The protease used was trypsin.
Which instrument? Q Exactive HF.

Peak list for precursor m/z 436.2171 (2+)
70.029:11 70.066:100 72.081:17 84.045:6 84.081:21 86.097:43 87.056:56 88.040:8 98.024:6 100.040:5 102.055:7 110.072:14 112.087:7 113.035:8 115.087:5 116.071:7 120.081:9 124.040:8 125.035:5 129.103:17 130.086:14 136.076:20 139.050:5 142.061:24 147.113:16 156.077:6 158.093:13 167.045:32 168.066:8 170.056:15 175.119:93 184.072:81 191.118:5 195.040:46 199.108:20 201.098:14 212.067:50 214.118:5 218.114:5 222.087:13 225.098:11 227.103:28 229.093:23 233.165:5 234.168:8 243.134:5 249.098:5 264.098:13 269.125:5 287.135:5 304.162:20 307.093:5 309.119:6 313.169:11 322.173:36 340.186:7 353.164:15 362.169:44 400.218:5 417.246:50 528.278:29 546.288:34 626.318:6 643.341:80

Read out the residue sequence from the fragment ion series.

Neutral precursor mass: 870.420 Da, from m/z 436.2171 at charge 2+.

Start at 19.018 (water plus a proton) and follow the y series from the C-terminus:
y1 175.119: +156.101 = R
y2 304.162: +129.043 = E
y3 417.246: +113.084 = L/I
y4 546.288: +129.042 = E
y5 643.341: +97.053 = P
Interval from the last y ion to the full peptide (MH+): 228.09 = a gap consistent with M + P, or N + N

That gives {228.09}PELER; these steps do not settle the rest. Each L may be isoleucine.

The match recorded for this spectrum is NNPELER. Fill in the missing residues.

The gap of 228.09 is NN, calculated 228.086.
Its calculated mass is 870.420 Da, and the precursor gives 870.420.

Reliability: near certain
Interpreted peaks: 70.066 -> P immonium | 84.045 -> E-18 immonium | 86.097 -> L/I immonium | 87.056 -> a1 | 102.055 -> E immonium | 112.087 -> R-17 immonium | 158.093 -> y1-17 | 175.119 -> y1 | 199.108 -> internal PE-28 | 201.098 -> a2 | 212.067 -> b2-17 | 227.103 -> internal PE | 229.093 -> b2 | 243.134 -> internal EL | 287.135 -> y2-17 | 304.162 -> y2 | 309.119 -> b3-17 | 313.169 -> y5-18^2+ | 322.173 -> y5^2+ | 340.186 -> internal PEL | 400.218 -> y3-17 | 417.246 -> y3 | 528.278 -> y4-18 | 546.288 -> y4 | 626.318 -> y5-17 | 643.341 -> y5